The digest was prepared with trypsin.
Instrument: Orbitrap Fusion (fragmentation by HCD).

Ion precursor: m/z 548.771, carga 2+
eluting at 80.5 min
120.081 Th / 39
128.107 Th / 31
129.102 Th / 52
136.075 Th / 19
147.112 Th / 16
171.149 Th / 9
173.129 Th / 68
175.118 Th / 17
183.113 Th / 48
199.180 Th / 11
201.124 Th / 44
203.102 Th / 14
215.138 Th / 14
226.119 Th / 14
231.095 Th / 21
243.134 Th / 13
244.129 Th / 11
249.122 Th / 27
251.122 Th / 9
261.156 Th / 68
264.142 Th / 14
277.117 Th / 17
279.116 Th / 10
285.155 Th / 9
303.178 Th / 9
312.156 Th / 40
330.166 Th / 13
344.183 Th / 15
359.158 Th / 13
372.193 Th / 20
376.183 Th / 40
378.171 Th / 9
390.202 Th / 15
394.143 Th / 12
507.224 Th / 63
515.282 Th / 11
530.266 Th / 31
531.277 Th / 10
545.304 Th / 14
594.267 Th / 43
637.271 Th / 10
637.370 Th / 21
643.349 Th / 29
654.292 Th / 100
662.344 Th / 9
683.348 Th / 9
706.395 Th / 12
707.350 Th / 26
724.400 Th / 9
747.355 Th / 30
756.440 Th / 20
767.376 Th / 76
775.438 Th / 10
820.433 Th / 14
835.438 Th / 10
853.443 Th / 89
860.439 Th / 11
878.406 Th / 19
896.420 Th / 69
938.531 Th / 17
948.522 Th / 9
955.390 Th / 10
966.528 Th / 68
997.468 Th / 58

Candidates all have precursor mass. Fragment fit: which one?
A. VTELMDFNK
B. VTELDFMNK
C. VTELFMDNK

Option: C; peptide: VTELFMDNK. b and y ion matches: 8 for A, 8 for B and 10 for C.

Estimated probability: 99%
Peak identities: 120.081 is immonium F, 129.102 is y1-H2O, 147.112 is y1, 173.129 is a2, 183.113 is b2-H2O, 201.124 is b2, 215.138 is internal EL-CO, 243.134 is internal EL, 244.129 is y2-NH3, 251.122 is internal FM-CO, 261.156 is y2, 279.116 is internal FM, 312.156 is b3-H2O, 330.166 is b3, 344.183 is internal TEL, 359.158 is y3-NH3, 372.193 is internal ELF-H2O, 376.183 is y3, 390.202 is internal ELF, 394.143 is internal FMD, 507.224 is y4, 637.271 is y5-NH3, 654.292 is y5, 767.376 is y6, 878.406 is y7-H2O, 896.420 is y7, 997.468 is y8